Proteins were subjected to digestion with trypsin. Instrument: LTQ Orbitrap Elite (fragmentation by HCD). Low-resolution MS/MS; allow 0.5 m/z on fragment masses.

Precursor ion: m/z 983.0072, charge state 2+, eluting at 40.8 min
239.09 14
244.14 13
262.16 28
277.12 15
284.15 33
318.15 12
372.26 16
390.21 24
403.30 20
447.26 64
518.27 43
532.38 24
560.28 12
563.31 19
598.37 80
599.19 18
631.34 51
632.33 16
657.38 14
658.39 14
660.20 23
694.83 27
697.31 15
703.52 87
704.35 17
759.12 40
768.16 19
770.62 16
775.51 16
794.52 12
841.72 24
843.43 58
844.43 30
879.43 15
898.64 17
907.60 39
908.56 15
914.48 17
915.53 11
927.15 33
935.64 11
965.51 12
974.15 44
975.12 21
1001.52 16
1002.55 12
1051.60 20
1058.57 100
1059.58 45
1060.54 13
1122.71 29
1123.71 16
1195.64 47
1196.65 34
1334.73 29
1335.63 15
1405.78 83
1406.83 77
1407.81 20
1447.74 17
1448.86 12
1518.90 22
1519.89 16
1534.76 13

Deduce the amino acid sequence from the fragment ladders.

In neutral form, the 2+ precursor at m/z 983.0072 has a mass of 1964.000 Da.

y-ion ladder, read starting at the C-terminus, from H2O plus a proton (19.018):
y2 262.16: +243.14 = maybe D + K/Q, or E + N, or G + W, or R + S; order not shown
y3 390.21: +128.05 = K/Q
y4 447.26: +57.05 = G
y5 518.27: +71.01 = A
y6 631.34: +113.07 = L/I
y8 843.43: +212.09 = maybe D + P, or L/I + V; order not shown
y9 914.48: +71.05 = A
y10 1001.52: +87.04 = S
y11 1058.57: +57.05 = G
y12 1195.64: +137.07 = H
y14 1405.78: +210.14 = maybe L/I + P; order not shown
y15 1534.76: +128.98 = E
Gap between the last y ion and the whole peptide (MH+): 430.25 = an unread stretch

b series, read from the N-terminus, beginning at a proton (1.007):
b? 284.15: +283.14 = maybe P + W; order not shown
b? 560.28: +276.13 = maybe E + F, or E + M(+15.99), or L/I + Y; order not shown
b? 657.38: +97.10 = P
b? 770.62: +113.24 = L/I
b? 907.60: +136.98 = H
b? 1051.60: +144.00 = maybe G + S; order not shown
b? 1122.71: +71.11 = A
b? 1334.73: +212.02 = maybe D + P, or L/I + V; order not shown
b? 1447.74: +113.01 = L/I
b? 1518.90: +71.16 = A

From b 284.15, y 1534.76 and the neutral mass: 147.10 = F

Together the steps give <283.14>FEPLHGSA<212.02>LAG(K/Q)<243.14>, with each open stretch written as its mass. I and L are not distinguished.

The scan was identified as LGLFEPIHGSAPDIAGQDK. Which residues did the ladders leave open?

The gap of 283.14 is LGL, calculated 283.190.
The gap of 212.02 is PD, calculated 212.080.
The gap of 243.14 is DK, calculated 243.122.
The whole peptide comes to 1964.000 Da, against 1964.000 measured.

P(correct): 99%
Fragment annotation: 244.14 y2-H2O; 262.16 y2; 284.15 b3; 372.26 y3-H2O; 390.21 y3; 403.30 a4; 447.26 y4; 518.27 y5; 532.38 a5; 560.28 b5; 598.37 y12²⁺; 631.34 y6; 632.33 y6+i; 657.38 b6; 703.52 y14²⁺; 768.16 y15²⁺; 770.62 b7; 841.72 y16²⁺; 843.43 y8; 844.43 y8+i; 907.60 b8; 908.56 b8+i; 914.48 y9; 915.53 y9+i; 974.15 prec-H2O²⁺; 1001.52 y10; 1002.55 y10+i; 1051.60 b10; 1058.57 y11; 1059.58 y11+i; 1122.71 b11; 1123.71 b11+i; 1195.64 y12; 1196.65 y12+i; 1334.73 b13; 1335.63 b13+i; 1405.78 y14; 1406.83 y14+i; 1447.74 b14; 1448.86 b14+i; 1518.90 b15; 1519.89 b15+i; 1534.76 y15